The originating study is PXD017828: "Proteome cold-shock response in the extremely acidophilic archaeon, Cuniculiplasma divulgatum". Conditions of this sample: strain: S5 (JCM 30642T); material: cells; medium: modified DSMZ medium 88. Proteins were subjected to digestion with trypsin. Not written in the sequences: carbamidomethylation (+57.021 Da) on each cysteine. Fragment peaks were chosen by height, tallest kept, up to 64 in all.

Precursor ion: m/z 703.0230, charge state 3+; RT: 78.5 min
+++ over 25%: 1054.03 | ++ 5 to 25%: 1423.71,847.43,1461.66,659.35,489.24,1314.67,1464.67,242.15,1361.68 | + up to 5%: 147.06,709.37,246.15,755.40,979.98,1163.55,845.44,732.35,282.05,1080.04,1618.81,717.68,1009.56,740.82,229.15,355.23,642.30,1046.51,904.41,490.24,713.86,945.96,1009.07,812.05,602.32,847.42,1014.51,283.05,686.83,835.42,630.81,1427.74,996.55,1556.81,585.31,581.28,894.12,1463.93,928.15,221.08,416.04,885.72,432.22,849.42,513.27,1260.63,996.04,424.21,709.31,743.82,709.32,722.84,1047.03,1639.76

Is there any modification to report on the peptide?
None to report.

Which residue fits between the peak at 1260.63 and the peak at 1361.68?
The distance between the peaks is 101.05, which fits the residue mass of threonine (T), 101.05.

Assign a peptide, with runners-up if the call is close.
1. IQLIDDFVGCVTSGLGADAR: 0.99

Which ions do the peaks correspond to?
246.15 = y2, 432.22 = y4, 489.24 = y5, 602.32 = y6, 659.35 = y7, 847.43 = y9, 424.21 = y9++, 1163.55 = y12, 1639.76 = y16, 242.15 = b2, 355.23 = b3, 845.44 = b7, 1260.63 = b11, 1361.68 = b12, 1618.81 = b15, 1054.03 = prec++, 490.24 = y5 iso1

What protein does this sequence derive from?
Proteasome subunit alpha (psmA, A0A1N5SMB3), residues 67 to 86.

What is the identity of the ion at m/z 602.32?
The signal at m/z 602.32 corresponds to y6, namely the last 6 residues (LGADAR), charge 1+.